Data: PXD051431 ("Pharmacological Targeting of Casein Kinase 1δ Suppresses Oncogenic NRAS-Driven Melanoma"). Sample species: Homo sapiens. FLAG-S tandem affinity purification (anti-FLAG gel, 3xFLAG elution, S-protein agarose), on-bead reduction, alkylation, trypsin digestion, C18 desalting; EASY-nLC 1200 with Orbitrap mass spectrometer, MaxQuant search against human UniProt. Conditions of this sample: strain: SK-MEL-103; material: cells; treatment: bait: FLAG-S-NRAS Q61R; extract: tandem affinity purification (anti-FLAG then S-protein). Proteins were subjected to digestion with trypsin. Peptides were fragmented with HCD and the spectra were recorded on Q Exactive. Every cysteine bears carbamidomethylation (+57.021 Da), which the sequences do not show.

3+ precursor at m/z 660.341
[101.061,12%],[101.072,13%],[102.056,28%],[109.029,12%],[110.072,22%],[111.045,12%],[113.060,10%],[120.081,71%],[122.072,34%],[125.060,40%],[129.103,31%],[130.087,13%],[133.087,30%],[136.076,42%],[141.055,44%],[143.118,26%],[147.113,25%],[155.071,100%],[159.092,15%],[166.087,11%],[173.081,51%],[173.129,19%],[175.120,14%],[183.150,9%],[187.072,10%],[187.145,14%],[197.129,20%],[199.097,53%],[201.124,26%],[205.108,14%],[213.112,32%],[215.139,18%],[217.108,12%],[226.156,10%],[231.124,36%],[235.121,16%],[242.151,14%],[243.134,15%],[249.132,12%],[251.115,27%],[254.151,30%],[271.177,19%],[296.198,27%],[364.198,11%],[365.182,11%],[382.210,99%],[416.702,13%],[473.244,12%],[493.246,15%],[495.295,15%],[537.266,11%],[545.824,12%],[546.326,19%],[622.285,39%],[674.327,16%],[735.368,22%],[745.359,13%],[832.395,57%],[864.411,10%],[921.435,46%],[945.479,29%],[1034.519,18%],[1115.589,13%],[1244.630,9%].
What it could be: unknown